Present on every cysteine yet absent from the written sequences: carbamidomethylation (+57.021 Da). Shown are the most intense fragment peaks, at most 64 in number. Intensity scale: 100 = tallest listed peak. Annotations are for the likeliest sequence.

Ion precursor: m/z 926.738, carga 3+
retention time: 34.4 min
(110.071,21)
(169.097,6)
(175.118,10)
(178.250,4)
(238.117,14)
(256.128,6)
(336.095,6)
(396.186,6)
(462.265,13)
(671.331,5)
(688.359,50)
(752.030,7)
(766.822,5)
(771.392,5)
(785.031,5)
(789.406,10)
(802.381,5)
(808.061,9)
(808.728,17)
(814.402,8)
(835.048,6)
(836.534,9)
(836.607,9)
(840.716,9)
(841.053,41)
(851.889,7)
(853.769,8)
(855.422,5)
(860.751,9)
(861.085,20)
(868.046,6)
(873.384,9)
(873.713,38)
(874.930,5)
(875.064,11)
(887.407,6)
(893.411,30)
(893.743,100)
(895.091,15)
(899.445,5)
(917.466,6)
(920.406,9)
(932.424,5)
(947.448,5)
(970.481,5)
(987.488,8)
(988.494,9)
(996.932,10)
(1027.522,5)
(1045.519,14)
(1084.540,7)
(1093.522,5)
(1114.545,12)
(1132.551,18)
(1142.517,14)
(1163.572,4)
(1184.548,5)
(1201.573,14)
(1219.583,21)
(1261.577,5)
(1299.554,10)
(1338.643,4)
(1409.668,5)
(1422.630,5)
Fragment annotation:
H immonium	110.071
int. AP	169.097
y1	175.118
b3-H2O	238.117
b3	256.128
int. PAS(+79.97)	336.095
b5-H3PO4	396.186
y4	462.265
y6-NH3	671.331
y6	688.359
y7-H2O	771.392
y7	789.406
b10-H3PO4	873.384
y25+++	873.713
precursor-H3PO4+++	893.743
y8-H2O	899.445
y8	917.466
y18++	932.424
y9-H2O	970.481
y20-H3PO4++	987.488
y9	988.494
y10-H2O	1027.522
y10	1045.519
y22-H3PO4++	1093.522
y11-H2O	1114.545
y11	1132.551
y22++	1142.517
y12-H2O	1201.573
y12	1219.583
y13-H2O	1338.643
y14-H2O	1409.668
Peptide candidates:
#1 SAPAS(+79.97)PN(+0.98)HAGVLS(+79.97)AHSSGAQTPESLSR with an M+1 precursor, probability 90%
Modified residues: phosphorylation on S5, deamidation on N7 and phosphorylation on S13
Cleavages seen: 13 of 26
Source protein: Forkhead box protein K2 (FOXK2, Q01167)
Position in protein: 369-395
Species: Homo sapiens
Observed mass: 2777.192 Da (M+1 peak)
Order taken from the database: S1-A2, A4-S5, P6-A9, G10-H15, P22-E23, S24-S26

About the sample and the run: Taxon: Homo sapiens. The digest was prepared with trypsin. Instrument used: Orbitrap Fusion Lumos. Fragmentation used: HCD.